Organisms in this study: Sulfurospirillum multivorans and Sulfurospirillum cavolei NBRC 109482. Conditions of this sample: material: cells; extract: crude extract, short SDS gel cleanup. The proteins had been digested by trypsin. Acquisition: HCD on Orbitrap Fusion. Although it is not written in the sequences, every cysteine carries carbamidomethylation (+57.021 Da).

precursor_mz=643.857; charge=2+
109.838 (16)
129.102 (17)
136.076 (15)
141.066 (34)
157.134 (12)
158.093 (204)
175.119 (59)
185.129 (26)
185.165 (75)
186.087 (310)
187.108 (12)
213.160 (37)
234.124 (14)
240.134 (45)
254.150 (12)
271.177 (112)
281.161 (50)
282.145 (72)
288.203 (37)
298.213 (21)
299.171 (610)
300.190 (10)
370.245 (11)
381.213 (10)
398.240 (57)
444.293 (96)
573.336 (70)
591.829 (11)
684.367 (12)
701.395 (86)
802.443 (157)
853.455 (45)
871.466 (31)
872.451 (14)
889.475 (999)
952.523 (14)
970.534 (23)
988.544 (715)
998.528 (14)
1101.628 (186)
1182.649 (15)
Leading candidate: NALVSTQEGVLR
Probability: 0.99
PTMs: none | Source protein: Dihydroorotase (SMUL_1401, A0AA86AMT9) | Residues: 5-16 | Neutral mass: 1285.699 Da | Stretches of unproven order: N1-A2, G9-V10
Identified fragments:
889.475	y8
988.544	y9
299.171	b3
186.087	b2
158.093	a2
1101.628	y10
802.443	y7
271.177	a3
444.293	y4
701.395	y6
185.165	int LV-CO
282.145	b3-NH3
573.336	y5
175.119	y1
398.240	b4
281.161	b3-H2O
288.203	y2
213.160	int LV
871.466	y8-H2O
185.129	int AL
970.534	y9-H2O
872.451	y8-NH3
157.134	int AL-CO
187.108	int VS
684.367	y6-NH3
370.245	y3-NH3
381.213	b4-NH3
300.190	int LVS